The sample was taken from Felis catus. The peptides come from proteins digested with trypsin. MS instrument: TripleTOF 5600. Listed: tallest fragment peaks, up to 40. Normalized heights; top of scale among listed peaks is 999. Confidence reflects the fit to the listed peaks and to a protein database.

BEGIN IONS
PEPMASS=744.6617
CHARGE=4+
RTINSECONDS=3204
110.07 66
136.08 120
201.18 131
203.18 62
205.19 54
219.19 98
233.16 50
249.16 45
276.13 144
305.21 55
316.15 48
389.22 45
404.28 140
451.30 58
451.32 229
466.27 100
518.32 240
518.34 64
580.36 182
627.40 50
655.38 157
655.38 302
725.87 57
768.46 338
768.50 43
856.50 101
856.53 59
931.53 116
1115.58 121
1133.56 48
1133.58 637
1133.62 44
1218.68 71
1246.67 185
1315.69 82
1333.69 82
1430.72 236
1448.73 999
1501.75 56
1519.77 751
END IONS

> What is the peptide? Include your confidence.
(itraq8)-VNHLYSDLSDALVIFQLYEK(itraq8) (confidence 99%)

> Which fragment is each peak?
110.07: Imm-H; 136.08: Imm-Y; 276.13: int(FQ); 305.21: cleaved tag; 389.22: int(IFQ); 404.28: b1; 451.32: y1; 466.27: b5^2; 518.32: b2; 580.36: y2; 627.40: a3; 655.38: b3; 768.46: b4; 856.50: y4; 931.53: b5; 1115.58: b7-18; 1133.58: b7; 1218.68: a8; 1246.67: b8; 1315.69: b9-18; 1333.69: b9; 1430.72: b10-18; 1448.73: b10; 1501.75: b11-18; 1519.77: b11

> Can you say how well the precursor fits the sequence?
Calculated m/z 744.6639 implies an error of -3.0 ppm.

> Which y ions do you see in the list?
y1, y2 and y4.

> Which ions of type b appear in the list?
b1, b2, b3, b4, b5, b7, b8, b9, b10 and b11.

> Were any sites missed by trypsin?
No site was missed.